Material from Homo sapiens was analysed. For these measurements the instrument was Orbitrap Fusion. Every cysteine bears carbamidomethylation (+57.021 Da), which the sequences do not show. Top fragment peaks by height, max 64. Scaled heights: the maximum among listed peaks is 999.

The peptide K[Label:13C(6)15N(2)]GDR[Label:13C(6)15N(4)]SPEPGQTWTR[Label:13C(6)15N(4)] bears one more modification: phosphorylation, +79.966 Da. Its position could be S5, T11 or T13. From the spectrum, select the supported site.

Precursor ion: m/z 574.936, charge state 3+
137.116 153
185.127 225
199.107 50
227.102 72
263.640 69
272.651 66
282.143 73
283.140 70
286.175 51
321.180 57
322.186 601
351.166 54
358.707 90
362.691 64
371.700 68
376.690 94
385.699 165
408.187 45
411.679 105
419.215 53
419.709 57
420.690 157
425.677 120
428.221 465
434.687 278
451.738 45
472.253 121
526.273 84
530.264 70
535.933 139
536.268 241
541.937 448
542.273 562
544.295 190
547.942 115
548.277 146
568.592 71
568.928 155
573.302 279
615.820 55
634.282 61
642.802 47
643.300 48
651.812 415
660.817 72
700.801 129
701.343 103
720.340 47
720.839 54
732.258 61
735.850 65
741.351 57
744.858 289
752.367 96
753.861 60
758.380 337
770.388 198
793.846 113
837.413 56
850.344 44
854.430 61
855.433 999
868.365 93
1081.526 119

y7 2+ at 428.221, y6 at 758.380 and y7 at 855.433 can be matched with the modification on S5, but not with it on T11. Judged by y7 2+ at 428.221, y6 at 758.380 and y7 at 855.433, the fit is to S5 and not to T13. It sits on S5: K[Label:13C(6)15N(2)]GDR[Label:13C(6)15N(4)]S[Phospho]PEPGQTWTR[Label:13C(6)15N(4)].

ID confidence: 99%
Assignments:
185.127: y1
199.107: int PE-CO
227.102: int PE
272.651: b5-H3PO4 2+
282.143: int DR[Label:13C(6)15N(4)]
283.140: int PGQ
286.175: y2
321.180: b6-H3PO4 2+
385.699: b7-H3PO4 2+
419.215: y7-H2O 2+
419.709: y7-NH3 2+
425.677: b7-H2O 2+
428.221: y7 2+
434.687: b7 2+
472.253: y3
542.273: p-H3PO4 3+
544.295: b5-H3PO4
568.928: p-H2O 3+
573.302: y4
741.351: y6-NH3
744.858: y13-H3PO4 2+
758.380: y6
770.388: b7-H3PO4
793.846: y13 2+
855.433: y7
868.365: b7
1081.526: y9